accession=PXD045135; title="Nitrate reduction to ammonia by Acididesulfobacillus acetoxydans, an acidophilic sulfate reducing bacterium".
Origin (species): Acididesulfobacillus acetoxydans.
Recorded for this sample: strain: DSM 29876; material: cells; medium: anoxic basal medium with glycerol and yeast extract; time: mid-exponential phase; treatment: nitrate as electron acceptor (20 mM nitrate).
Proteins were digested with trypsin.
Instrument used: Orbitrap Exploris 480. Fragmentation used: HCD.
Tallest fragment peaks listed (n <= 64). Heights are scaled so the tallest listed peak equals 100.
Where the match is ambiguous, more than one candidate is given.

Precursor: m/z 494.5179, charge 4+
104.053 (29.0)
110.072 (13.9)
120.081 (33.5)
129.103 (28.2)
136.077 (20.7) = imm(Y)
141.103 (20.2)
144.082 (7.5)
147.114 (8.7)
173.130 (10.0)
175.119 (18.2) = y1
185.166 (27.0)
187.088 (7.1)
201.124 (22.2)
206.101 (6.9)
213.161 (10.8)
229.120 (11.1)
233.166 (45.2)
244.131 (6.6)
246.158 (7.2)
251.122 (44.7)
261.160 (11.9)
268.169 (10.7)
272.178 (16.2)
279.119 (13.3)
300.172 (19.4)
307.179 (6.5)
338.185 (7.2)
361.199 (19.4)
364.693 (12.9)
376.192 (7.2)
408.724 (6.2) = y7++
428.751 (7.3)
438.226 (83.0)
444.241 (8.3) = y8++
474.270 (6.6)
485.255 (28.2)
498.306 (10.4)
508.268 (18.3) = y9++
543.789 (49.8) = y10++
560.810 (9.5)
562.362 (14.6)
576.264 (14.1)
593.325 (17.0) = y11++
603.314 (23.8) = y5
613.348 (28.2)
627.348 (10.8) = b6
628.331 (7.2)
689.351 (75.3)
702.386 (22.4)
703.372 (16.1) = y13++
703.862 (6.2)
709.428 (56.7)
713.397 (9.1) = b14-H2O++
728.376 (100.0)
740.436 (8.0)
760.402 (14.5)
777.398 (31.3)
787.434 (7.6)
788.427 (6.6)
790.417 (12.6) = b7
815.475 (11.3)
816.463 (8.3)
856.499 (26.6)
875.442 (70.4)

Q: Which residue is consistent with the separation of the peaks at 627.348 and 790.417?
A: The peaks are 163.069 apart, matching tyrosine (Y) with residue mass 163.063.

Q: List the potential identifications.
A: KNEVVGYVAQAGRAEVER, probability 0.99

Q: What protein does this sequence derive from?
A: L-glutamate gamma-semialdehyde dehydrogenase (DEACI_1914, A0A8S0X513), residues 60 to 77.

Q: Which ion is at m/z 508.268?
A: Ion y9++ is the peak at m/z 508.268: the last 9 residues (QAGRAEVER), charge 2+.

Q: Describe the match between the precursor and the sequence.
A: The calculated m/z comes out at 494.5143, for an error of +7.2 ppm.